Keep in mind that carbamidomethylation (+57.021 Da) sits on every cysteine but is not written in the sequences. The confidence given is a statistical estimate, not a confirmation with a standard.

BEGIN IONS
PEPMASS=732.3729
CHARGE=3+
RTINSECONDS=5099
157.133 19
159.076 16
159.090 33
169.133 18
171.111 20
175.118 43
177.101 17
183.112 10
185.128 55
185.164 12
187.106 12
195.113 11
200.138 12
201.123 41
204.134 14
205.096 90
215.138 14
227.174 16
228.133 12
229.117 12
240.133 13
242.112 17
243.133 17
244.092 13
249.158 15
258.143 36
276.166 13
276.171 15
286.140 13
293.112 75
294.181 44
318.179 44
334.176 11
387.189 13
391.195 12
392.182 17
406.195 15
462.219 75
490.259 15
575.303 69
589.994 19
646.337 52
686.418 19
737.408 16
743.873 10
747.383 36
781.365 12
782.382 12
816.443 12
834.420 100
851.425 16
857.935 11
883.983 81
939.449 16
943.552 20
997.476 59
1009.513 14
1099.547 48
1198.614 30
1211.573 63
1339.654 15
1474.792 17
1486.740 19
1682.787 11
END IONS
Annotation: 462.219 = y4; 575.303 = y5; 646.337 = y6; 747.383 = y7; 834.420 = y8; 997.476 = y9; 1211.573 = y11; 1339.654 = y12; 1486.740 = y13; 743.873 = y13^2+; 857.935 = y15^2+; 939.449 = y16^2+; 205.096 = b2; 318.179 = b3; 1099.547 = b9; 1198.614 = b10; 258.143 = y2-H2O; 387.189 = y3-H2O; 177.101 = a2; 157.133 = int(AL-CO); 171.111 = int(GL); 185.128 = int(AL); 201.123 = int(EV-CO); 229.117 = int(EV); 276.171 = int(FK); 293.112 = int(YE); 334.176 = int(GLY); 391.195 = int(FKD); 392.182 = int(YEV); 406.195 = int(LYE)
Ranking:
#1 FGLYEVFKDVYSTALGEEK	high
Mods: none | Calculated mass: 2194.0834 Da | Error: +6.1 ppm | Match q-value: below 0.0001 | Source protein: Uncharacterized protein (PHATRDRAFT_22279, B7G6E4) | Residues: 101-119 | Observed mass: 2194.097 Da | Order not fixed by the main ion series: F1-G2, E5-V6, G16-K19

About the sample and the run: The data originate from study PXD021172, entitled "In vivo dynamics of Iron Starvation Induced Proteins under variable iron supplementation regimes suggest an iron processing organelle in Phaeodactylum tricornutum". Sample source (organism): Phaeodactylum tricornutum. Experimental condition: material: cells. Proteolysis: trypsin. Note that the instrument was Q Exactive Plus.